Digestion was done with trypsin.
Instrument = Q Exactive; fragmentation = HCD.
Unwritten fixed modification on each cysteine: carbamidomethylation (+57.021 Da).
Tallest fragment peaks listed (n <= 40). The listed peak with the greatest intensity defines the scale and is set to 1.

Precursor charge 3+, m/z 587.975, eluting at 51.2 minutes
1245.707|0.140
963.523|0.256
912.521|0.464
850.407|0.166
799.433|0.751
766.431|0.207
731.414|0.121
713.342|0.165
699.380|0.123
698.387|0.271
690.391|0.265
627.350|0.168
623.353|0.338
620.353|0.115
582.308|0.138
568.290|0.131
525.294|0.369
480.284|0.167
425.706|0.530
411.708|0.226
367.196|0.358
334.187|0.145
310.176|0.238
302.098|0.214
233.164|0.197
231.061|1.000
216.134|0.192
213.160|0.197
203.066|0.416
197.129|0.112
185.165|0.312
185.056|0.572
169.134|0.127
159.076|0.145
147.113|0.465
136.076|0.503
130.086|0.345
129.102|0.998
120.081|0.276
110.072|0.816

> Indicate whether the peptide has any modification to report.
No, none to report.

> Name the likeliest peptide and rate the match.
DDASKPVHLTAFLGYK - 0.99

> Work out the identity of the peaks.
{"231.061": "b2", "129.102": "y1-18", "110.072": "imm. H", "799.433": "y7", "425.706": "b8^2", "136.076": "imm. Y", "147.113": "y1", "912.521": "y8", "203.066": "a2", "525.294": "y9^2", "367.196": "y3", "130.086": "y1-17", "623.353": "y11^2", "120.081": "imm. F", "698.387": "y6", "310.176": "y2", "302.098": "b3", "766.431": "y14^2", "216.134": "internal SK", "627.350": "y5", "480.284": "y4", "850.407": "b8", "713.342": "b7", "159.076": "internal AS", "334.187": "internal PVH", "1245.707": "y11", "582.308": "parent-17^3", "568.290": "b11^2", "169.134": "internal PV-28", "197.129": "internal PV"}

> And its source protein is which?
Large ribosomal subunit protein uL3 (Rpl3, P27659), residues 35 to 50.

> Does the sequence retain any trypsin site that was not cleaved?
No site was missed.

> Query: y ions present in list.
y1, y2, y3, y4, y5, y6, y7, y8, y9, y11 and y14.